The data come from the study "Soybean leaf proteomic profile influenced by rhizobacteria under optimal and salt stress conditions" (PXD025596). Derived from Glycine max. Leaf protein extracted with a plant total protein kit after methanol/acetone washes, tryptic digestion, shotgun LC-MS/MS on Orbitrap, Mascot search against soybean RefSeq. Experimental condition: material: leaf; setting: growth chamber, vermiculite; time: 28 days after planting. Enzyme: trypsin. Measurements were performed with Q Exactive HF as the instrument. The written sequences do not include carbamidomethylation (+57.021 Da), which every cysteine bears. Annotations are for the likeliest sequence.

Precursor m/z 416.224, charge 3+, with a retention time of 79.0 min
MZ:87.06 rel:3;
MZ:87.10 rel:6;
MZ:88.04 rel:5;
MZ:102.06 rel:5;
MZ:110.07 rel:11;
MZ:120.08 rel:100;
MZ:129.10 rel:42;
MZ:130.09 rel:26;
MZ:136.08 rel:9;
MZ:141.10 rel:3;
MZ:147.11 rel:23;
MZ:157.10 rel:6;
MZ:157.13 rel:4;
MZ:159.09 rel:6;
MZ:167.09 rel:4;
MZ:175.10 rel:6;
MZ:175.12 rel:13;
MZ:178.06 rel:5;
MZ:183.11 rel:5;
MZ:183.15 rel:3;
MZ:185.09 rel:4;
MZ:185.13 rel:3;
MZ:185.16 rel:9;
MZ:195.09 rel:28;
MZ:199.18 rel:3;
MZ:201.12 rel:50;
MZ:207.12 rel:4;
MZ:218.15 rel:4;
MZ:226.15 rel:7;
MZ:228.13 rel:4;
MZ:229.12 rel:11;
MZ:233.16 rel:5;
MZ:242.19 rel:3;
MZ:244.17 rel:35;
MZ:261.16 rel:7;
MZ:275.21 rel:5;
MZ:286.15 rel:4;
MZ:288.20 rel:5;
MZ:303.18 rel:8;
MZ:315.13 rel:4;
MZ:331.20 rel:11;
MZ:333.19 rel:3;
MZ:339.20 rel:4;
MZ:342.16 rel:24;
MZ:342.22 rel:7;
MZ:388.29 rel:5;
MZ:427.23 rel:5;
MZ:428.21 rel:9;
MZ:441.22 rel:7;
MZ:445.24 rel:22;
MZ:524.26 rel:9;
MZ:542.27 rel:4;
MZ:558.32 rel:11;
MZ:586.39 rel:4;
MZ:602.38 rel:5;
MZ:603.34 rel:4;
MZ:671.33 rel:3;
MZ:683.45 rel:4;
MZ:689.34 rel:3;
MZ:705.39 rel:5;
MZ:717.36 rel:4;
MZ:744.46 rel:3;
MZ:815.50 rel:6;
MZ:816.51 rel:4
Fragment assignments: y1 +K 147.11 | y2 +P 244.17 | y3 +S 331.20 | y4 +N 445.24 | y5 +I 558.32 | y6 +F 705.39 | b2 +GH 195.09 | b3 +F 342.16 | b4 +V 441.22 | b5 +T 542.27 | b6 +F 689.34 | y1-H2O 129.10 | y1-NH3 130.09 | y2-H2O 226.15 | y3-H2O^2 157.10 | y4-H2O 427.23 | y4-NH3 428.21 | b5-H2O 524.26 | b6-H2O 671.33 | a2 167.09 | int(VT-H2O) 183.11 | int(SP) 185.09 | int(VT) 201.12 | int(IN) 228.13 | immonium N 87.06 | immonium H 110.07 | immonium F 120.08
Sequences that fit:
#1 GHFVTFINSPK (99%)
Elemental formula: C59H87N15O15
Cleavages seen: 9 of 10
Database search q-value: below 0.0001
Measured neutral mass: 1245.650 Da